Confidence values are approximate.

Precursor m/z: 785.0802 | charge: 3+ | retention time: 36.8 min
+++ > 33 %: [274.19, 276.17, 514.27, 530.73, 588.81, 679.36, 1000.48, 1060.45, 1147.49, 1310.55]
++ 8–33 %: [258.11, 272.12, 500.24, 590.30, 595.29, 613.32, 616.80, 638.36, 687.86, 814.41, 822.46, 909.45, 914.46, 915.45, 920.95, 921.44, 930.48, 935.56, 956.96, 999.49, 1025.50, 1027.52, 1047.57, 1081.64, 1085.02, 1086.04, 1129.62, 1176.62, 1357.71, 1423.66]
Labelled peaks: [(514.27, "y9²⁺"), (274.19, "y2"), (930.48, "b8"), (1027.52, "y9"), (999.49, "b9-H2O")]
Peptide call: LTC[+57.0215]VIDDISVPLPPM[+15.9949]VTPDVR (about even, 60%)
Neutral mass: 2352.219 Da

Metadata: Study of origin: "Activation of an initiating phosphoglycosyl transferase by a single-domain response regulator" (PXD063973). Organism(s): Myxococcus xanthus DK 1622. Sample conditions: strain: DK1622 background; material: cells. The protein sample was treated with trypsin for digestion. Which instrument and fragmentation? Orbitrap Exploris 480 and HCD.